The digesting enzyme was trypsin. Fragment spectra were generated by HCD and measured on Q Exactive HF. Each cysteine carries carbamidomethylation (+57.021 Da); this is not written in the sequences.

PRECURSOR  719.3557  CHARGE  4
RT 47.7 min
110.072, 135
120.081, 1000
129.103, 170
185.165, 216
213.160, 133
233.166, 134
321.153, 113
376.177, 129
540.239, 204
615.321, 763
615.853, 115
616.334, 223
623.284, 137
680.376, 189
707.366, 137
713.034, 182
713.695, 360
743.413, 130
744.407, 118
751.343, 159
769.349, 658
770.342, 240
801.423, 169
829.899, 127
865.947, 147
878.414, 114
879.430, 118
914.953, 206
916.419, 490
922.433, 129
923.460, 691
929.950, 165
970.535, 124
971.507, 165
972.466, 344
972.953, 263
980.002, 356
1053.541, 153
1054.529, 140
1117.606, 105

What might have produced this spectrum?
* HSTVDTQFIDENQELFNLKPTQNR	99%

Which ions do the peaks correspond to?
120.081	imm(F)
615.321	y5
923.460	y15++
769.349	b7
916.419	b8
980.002	y16++
914.953	y15-NH3++
540.239	b5
680.376	y11++
801.423	y13++
751.343	b7-H2O
1053.541	y17++
865.947	y14++
623.284	b6-H2O
110.072	imm(H)
743.413	y6
376.177	b7-H2O++
970.535	y8
744.407	y12++
615.853	y10++
321.153	b6++
1117.606	y9

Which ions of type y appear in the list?
y5, y6, y8, y9, y10, y11, y12, y13, y14, y15, y16 and y17.

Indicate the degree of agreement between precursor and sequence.
-0.2 ppm, based on a calculated m/z of 719.3559.

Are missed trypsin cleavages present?
There are none.

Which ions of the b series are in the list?
b5, b6, b7 and b8.